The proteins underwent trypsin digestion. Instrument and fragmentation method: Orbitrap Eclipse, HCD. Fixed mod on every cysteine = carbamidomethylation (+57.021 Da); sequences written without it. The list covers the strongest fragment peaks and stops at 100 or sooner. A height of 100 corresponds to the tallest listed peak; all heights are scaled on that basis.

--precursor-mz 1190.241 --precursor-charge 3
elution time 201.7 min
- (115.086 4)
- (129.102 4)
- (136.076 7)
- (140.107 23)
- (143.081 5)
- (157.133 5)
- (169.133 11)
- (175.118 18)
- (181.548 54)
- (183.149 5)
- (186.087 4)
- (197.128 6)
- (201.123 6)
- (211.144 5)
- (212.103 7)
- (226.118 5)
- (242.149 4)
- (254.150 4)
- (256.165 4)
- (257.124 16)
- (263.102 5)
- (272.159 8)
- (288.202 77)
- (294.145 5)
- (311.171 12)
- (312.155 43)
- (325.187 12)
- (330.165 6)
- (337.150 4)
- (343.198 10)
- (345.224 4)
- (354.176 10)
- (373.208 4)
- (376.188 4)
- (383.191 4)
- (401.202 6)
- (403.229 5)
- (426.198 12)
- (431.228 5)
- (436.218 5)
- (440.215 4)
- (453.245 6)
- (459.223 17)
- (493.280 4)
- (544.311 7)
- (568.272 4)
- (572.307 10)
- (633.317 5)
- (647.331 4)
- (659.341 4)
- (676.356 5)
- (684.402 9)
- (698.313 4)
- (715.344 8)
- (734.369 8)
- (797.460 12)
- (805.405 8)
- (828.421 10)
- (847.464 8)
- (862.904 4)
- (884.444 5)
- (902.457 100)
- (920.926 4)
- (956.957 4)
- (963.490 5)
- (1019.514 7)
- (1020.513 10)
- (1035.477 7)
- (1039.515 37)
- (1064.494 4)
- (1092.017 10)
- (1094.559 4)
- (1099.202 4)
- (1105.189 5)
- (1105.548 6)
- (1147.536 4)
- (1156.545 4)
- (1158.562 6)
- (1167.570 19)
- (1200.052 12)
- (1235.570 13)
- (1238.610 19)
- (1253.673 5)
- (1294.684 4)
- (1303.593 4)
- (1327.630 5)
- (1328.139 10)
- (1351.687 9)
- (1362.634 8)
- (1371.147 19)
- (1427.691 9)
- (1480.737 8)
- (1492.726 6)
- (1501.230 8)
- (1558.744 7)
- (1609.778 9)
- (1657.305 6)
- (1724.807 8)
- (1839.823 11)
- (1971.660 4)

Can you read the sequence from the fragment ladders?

With a charge of 3+, the precursor at m/z 1190.241 amounts to 3567.701 Da as a neutral molecule.

From the C-terminus, the y series, with water plus one proton (19.018) as its origin:
y1 175.118: +156.100 = R
y2 288.202: +113.084 = L/I
y3 403.229: +115.027 = D
y5 633.317: +230.088 = a gap that could be E + T
y6 734.369: +101.052 = T
y7 805.405: +71.036 = A
y8 902.457: +97.052 = P
y9 1039.515: +137.058 = H
y10 1167.570: +128.055 = Q
y11 1238.610: +71.040 = A
y12 1351.687: +113.077 = L/I
y13 1480.737: +129.050 = E
y14 1609.778: +129.041 = E
y15 1724.807: +115.029 = D
y16 1839.823: +115.016 = D
How far from the last y ion to MH+? 1728.89 = a gap, not read here

b ions, from the N-terminus, starting at a proton (1.007):
b2 143.081: +142.074 = a mass that would fit A + A
b3 257.124: +114.043 = N
b4 354.176: +97.052 = P
b5 453.245: +99.069 = V
b6 568.272: +115.027 = D
b7 715.344: +147.072 = F
b8 828.421: +113.077 = L/I

From b 828.421, y 1839.823 and the neutral mass: 901.47 = a gap, not read here

These singly charged ions give only part of the sequence: <gap 142.074>NPVDFL<gap 901.47>DDEELAQHPAT<gap 230.088>DLR. Mass does not tell L from I, so L stands for either.

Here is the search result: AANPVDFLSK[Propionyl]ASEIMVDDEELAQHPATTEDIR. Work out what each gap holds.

AA weighs 142.074, for the gap of 142.074.
SK[Propionyl]ASEIMV weighs 901.458, for the gap of 901.47.
TE weighs 230.090, for the gap of 230.088.
The whole peptide comes to 3567.704 Da, against 3567.701 measured.

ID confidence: 90%
Fragment annotation: y8 at 902.457, y2 at 288.202, int. PVD at 312.155, y9 at 1039.515, y11 at 1238.610, y24^2+ at 1371.147, y10 at 1167.570, y1 at 175.118, int. PVDF at 459.223, b3 at 257.124, y22^2+ at 1235.570, y21^2+ at 1200.052, int. SK[Propionyl]A-18 at 325.187, int. NPV at 311.171, int. NPVD at 426.198, int. PV-28 at 169.133, y16 at 1839.823, y19^2+ at 1092.017, int. SK[Propionyl]A at 343.198, b4 at 354.176, y23^2+ isotope at 1328.139, b8 at 828.421, int. PVDFL at 572.307, y12 at 1351.687, y25^2+ at 1427.691, y14 at 1609.778, y15 at 1724.807, b7 at 715.344, y6 at 734.369, y13 at 1480.737, y24-17^2+ at 1362.634, y7 at 805.405, y26^2+ at 1501.230, int. SK[Propionyl] at 272.159, y27^2+ at 1558.744, int. NP at 212.103, y18^2+ at 1035.477, int. LS at 201.123, int. ASEI at 401.202, int. SEI at 330.165, b5 at 453.245, int. PV at 197.128, y8-18 at 884.444, b5-17 at 436.218, int. DF at 263.102, b2 at 143.081, y5 at 633.317, y23^2+ at 1327.630, y3 at 403.229, y12^2+ at 676.356, y15^2+ at 862.904, b7-17 at 698.313, int. DFL at 376.188, int. SK[Propionyl]-18 at 254.150, y20-18^2+ at 1147.536, y20^2+ at 1156.545, a2 at 115.086, int. PVDFLS at 659.341, b6 at 568.272, int. K[Propionyl]A at 256.165, b4-17 at 337.150, int. AN at 186.087